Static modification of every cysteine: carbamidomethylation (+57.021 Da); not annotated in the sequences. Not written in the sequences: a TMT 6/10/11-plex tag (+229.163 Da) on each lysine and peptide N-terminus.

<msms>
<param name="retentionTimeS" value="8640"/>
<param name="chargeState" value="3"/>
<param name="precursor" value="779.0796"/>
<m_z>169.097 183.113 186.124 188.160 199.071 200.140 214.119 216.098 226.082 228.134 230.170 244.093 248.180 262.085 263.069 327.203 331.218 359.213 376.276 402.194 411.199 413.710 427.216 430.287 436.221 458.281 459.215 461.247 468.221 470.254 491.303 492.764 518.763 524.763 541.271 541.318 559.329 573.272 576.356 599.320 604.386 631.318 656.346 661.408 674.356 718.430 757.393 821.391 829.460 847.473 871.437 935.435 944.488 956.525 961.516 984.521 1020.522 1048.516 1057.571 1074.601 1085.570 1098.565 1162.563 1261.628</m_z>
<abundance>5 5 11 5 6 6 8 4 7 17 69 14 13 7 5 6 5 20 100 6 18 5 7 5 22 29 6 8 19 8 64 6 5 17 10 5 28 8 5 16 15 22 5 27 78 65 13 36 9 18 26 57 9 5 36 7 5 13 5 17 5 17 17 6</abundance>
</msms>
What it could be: {"EVTDM[Oxidation]NLNVINEGGIDK": "99%"}
Modified residues: oxidation on M5
Monoisotopic mass: 2334.2143 Da
Mass error: +1.2 ppm
Backbone bonds with an ion: 16 of 16
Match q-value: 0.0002
Protein's organism: Homo sapiens
Observed mass: 2334.217 Da
Assignments: y1 at 376.276, b4 at 674.356, tag ion at 230.170, y5 at 718.430, y2 at 491.303, b6 at 935.435, y7 at 961.516, b5 at 821.391, b2 at 458.281, b3 at 559.329, y4 at 661.408, b6-CH4SO at 871.437, b1 at 359.213, y6 at 847.473, internal NL at 228.134, y8 at 1074.601, b8-CH4SO at 1098.565, b8 at 1162.563, y3 at 604.386, internal NE at 244.093, b7 at 1048.516, b5-CH4SO at 757.393, internal NV-CO at 186.124, y7-NH3 at 944.488, y6-H2O at 829.460, internal NV at 214.119, internal NE-H2O at 226.082, b7-CH4SO at 984.521, internal M[Oxidation]N at 262.085, internal NL-CO at 200.140, internal LNV at 327.203, b9 at 1261.628, internal DM[Oxidation] at 263.069, y8-NH3 at 1057.571, b3-H2O at 541.318, a7 at 1020.522, a2 at 430.287, a1 at 331.218, b4-H2O at 656.346, internal NE-CO at 216.098

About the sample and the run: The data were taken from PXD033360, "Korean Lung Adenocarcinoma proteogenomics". Organism(s): Homo sapiens. Sample details: material: lung tissue; clinical group: never-smoker lung adenocarcinoma without EGFR or ALK alteration; extract: tryptic peptides, high-pH reversed-phase fraction, global proteome; fraction: 4. The digesting enzyme was trypsin. Data were collected with HCD fragmentation on Q Exactive.